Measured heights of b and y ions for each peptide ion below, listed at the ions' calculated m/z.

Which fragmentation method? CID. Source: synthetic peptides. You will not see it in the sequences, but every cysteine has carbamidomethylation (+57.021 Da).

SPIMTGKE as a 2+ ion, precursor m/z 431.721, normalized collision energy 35
148.060 12 y1
185.092 19 b2
217.616 8 y4²⁺
276.155 9 y2
298.176 35 b3
333.177 22 y3
339.678 17 y6²⁺
358.194 9 b7²⁺
388.205 64 y7²⁺
434.225 4 y4
530.264 13 b5
565.265 100 y5
587.286 5 b6
678.349 50 y6
715.381 23 b7
775.402 2 y7

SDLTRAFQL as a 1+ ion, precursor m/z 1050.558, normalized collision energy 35
573.299 4 b5
644.336 1 b6
735.415 8 y6
791.405 3 b7
848.499 100 y7
919.463 9 b8

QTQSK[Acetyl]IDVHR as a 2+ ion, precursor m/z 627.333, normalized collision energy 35
175.119 1 y1
230.114 4 b2
308.158 13 b5²⁺
312.178 50 y2
358.172 13 b3
364.701 2 b6²⁺
405.235 17 y6²⁺
411.246 90 y3
422.214 6 b7²⁺
445.204 21 b4
448.751 24 y7²⁺
471.748 12 b8²⁺
512.780 46 y8²⁺
526.273 100 y4
540.278 19 b9²⁺
563.304 95 y9²⁺
615.310 54 b5
639.357 93 y5
728.394 16 b6
809.463 27 y6
843.421 19 b7
896.495 63 y7
942.489 11 b8
1024.553 30 y8
1079.548 18 b9
1125.601 44 y9

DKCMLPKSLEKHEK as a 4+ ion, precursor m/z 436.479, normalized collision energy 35
147.113 9 y1
202.584 2 b3²⁺
207.111 26 y3²⁺
244.129 6 b2
261.817 6 y6³⁺
268.104 4 b4²⁺
271.158 17 y4²⁺
276.155 8 y2
291.816 6 b7³⁺
324.646 4 b5²⁺
333.526 2 y8³⁺
335.680 2 y5²⁺
365.877 43 y9³⁺
373.172 4 b6²⁺
392.222 9 y6²⁺
401.535 8 b10³⁺
403.571 83 y10³⁺
404.160 45 b3
413.214 47 y3
444.233 4 b11³⁺
447.252 4 y11³⁺
480.736 6 b8²⁺
489.920 11 b12³⁺
500.595 74 y12³⁺
532.934 81 b13³⁺
535.200 51 b4
537.278 21 b9²⁺
541.309 17 y4
543.293 17 y13³⁺
548.311 100 y9²⁺
601.799 28 b10²⁺
604.854 11 y10²⁺
648.284 23 b5
665.846 13 b11²⁺
670.352 8 y5
745.337 2 b6
870.468 8 y7